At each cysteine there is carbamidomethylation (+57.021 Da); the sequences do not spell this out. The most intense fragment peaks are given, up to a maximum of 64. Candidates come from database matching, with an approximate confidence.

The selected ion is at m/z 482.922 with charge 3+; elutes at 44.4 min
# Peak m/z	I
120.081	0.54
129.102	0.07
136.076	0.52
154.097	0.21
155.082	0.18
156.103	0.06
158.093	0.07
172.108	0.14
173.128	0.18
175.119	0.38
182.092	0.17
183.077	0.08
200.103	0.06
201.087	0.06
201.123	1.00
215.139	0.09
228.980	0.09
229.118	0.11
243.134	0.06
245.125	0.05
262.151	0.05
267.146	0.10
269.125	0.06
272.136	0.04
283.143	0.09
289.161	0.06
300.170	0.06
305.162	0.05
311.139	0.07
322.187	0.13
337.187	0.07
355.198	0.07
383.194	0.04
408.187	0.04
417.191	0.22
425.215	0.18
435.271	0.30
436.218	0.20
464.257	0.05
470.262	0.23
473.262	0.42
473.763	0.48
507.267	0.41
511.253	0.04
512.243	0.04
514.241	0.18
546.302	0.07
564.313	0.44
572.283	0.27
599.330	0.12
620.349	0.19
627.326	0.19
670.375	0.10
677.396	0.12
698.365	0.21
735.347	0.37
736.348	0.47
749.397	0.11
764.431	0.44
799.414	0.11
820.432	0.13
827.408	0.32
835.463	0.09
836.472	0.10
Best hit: RMEPIAEIAFNR
Match probability: 99%
Other contenders: -
Mods: none | Calculated monoisotopic mass: 1445.7449 Da | Explained intensity: 30% | Backbone bonds with an ion: 8 of 11 | Observed mass: 1445.744 Da | Order not fixed by the main ion series: R1-E3, A9-F10
Peaks accounted for:
y1	175.119
y2	289.161
y4	507.267
y5	620.349
y6	749.397
y7	820.432
b3	417.191
b4	514.241
b5	627.326
b6	698.365
b7	827.408
y1-NH3	158.093
y2-NH3	272.136
b5-H2O++	305.162
a5	599.330
a6	670.375
a7	799.414
Imm-F	120.081
Likely also present: QASLELFR [z=2] - b2 200.103, y2 322.187, y3 435.271, y4 564.313, y5 677.396, y6 764.431, y7 835.463

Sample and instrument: The sample: organism: Metallosphaera javensis and Candidatus Micrarchaeota ARM-1; material: whole cells; treatment: co-culture with symbiont ARM-1. Enzyme: trypsin. The instrument was Orbitrap Exploris 480, and the fragmentation method was HCD.